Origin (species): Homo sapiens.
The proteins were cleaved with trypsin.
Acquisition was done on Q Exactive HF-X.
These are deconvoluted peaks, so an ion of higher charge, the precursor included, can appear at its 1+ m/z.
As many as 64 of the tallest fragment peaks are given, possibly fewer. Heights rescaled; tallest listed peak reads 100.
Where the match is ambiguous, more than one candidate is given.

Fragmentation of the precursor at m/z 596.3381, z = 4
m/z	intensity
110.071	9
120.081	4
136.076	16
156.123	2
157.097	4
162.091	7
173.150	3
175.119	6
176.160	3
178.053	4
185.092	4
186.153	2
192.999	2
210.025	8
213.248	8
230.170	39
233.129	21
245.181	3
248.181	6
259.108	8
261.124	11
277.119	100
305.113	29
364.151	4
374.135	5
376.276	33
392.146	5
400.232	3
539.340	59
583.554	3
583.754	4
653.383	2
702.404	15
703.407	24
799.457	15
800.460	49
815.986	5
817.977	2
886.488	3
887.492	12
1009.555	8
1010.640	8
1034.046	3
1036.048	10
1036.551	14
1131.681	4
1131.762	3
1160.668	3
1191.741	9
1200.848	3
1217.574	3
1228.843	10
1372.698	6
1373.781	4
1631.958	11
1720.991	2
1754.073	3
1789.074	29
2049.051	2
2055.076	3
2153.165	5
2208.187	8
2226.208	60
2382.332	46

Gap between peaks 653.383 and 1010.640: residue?
Subtraction gives 357.257, which matches the residue mass of lysine (K) with a TMT 6/10/11-plex tag (357.258).

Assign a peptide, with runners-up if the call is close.
#1 (tmt)-FC(cam)K(tmt)DTFDK(tmt)NYK(tmt), 99%

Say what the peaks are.
120.081 = Imm-F | 136.076 = Imm-Y | 230.170 = cleaved tag | 376.276 = y1 | 539.340 = y2 | 653.383 = y3 | 1009.555 = b4 | 1010.640 = y4 | 1372.698 = b7 | 1373.781 = y7 | 2382.332 = parent

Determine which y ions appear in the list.
y1, y2, y3, y4 and y7.

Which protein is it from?
Ras-related protein Rab-34 (RAB34, Q9BZG1), residues 72 to 82.